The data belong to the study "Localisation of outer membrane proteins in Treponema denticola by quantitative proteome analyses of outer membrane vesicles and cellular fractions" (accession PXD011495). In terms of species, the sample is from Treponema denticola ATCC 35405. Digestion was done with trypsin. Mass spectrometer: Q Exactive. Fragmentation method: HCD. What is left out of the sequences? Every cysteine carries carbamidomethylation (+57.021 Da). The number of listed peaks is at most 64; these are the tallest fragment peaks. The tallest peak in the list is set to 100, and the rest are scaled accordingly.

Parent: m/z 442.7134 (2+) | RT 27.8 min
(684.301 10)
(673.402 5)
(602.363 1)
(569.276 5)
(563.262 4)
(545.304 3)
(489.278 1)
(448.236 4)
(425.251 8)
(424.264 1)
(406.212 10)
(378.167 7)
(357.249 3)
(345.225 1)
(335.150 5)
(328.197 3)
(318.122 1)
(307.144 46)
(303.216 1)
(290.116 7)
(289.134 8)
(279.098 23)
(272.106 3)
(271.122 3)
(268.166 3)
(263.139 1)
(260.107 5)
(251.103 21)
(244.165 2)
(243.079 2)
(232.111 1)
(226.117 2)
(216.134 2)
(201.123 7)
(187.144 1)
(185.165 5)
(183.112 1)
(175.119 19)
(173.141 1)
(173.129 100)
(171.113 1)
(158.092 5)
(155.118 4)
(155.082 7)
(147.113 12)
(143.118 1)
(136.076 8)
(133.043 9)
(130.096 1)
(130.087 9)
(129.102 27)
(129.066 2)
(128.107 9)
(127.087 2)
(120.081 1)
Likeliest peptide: TVDYVCK (0.99)
Modified residues: only the fixed ones
Elemental formula: C38H61N9O13S
Organism: Treponema denticola
Neutral mass: 883.412 Da
Order not shown by the fragments: T1-V2
Fragment ions: [(129.102, "y1-H2O"), (130.087, "y1-NH3"), (133.043, "imm C(cam)"), (136.076, "imm Y"), (147.113, "y1"), (173.129, "a2"), (183.112, "b2-H2O"), (201.123, "b2"), (232.111, "internal VC-CO"), (251.103, "internal DY-CO"), (260.107, "internal VC"), (263.139, "internal YV"), (279.098, "internal DY"), (289.134, "y2-H2O"), (290.116, "y2-NH3"), (307.144, "y2"), (378.167, "internal VDY"), (406.212, "y3"), (569.276, "y4"), (684.301, "y5")]